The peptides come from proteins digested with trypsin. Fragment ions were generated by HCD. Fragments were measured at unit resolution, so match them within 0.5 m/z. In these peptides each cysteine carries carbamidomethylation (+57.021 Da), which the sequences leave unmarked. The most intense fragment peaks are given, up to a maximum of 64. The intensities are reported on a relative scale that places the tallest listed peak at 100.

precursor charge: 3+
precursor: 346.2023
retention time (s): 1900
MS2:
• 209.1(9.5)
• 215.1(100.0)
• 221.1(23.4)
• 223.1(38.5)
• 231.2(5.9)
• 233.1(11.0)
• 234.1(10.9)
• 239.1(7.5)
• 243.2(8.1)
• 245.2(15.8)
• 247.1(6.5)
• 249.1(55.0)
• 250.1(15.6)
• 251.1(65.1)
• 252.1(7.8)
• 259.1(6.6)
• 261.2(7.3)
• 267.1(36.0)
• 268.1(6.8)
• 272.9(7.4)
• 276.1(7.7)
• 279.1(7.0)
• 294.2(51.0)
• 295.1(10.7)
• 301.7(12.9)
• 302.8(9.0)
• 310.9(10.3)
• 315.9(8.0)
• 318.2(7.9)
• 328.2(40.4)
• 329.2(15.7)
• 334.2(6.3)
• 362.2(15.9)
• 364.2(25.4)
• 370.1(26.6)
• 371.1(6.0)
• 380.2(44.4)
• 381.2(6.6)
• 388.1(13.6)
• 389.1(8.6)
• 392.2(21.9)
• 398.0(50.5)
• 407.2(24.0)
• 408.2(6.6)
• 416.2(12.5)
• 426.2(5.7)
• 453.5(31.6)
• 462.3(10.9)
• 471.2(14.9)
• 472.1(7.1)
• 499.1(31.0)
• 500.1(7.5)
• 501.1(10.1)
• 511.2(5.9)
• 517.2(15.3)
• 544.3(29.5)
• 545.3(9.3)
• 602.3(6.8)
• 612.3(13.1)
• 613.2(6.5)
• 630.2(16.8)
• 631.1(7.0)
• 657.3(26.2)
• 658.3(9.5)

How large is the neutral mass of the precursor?
The expression (m/z − 1.00728) × 3 evaluates to 1035.585 Da.

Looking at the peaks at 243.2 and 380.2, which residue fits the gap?
The interval measures 137.0 and matches histidine (H), residue mass 137.1.

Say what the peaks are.
215.1 -> a2, 243.2 -> b2, 247.1 -> b4^2, 276.1 -> y2-18, 294.2 -> y2, 362.2 -> b3-18, 380.2 -> b3, 381.2 -> b3 13C, 398.0 -> y6^2, 407.2 -> y3, 408.2 -> y3 13C, 462.3 -> y7^2, 544.3 -> y4, 545.3 -> y4 13C, 630.2 -> b5, 631.1 -> b5 13C, 657.3 -> y5, 658.3 -> y5 13C

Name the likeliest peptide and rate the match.
* LEHIHLFK (prob. 0.99)

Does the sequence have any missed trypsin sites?
No missed cleavages.

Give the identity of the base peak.
The ion observed at m/z 215.1 is a2. It represents the first 2 residues (LE), charge 1+, minus CO.